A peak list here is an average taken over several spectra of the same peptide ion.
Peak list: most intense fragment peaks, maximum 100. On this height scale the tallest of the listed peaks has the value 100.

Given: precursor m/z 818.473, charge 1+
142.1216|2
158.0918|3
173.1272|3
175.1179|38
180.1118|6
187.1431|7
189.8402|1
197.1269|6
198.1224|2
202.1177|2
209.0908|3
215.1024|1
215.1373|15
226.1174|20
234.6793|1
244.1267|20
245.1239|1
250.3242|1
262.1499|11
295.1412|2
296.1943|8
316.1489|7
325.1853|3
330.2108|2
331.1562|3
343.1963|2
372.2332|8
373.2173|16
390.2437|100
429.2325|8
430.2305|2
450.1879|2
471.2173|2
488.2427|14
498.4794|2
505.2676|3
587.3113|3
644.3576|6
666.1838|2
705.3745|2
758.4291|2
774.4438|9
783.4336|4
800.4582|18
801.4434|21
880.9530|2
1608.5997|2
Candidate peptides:
  LTVDKSR	99%
PTMs: none; Elemental formula: C34H63N11O12; Calculated monoisotopic mass: 817.4658 Da; Bond coverage: 5 of 6
Annotated peaks:
175.1179	y1
262.1499	y2
390.2437	y3
505.2676	y4
215.1373	b2
429.2325	b4
644.3576	b6
372.2332	y3-18
488.2427	y4-17
587.3113	y5-17
187.1431	a2
800.4582	parent-18
801.4434	parent-17
215.1024	VD internal
244.1267	DK internal
316.1489	TVD internal
331.1562	DKS internal
343.1963	VDK internal
430.2305	VDKS internal

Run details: The fragmentation method was HCD.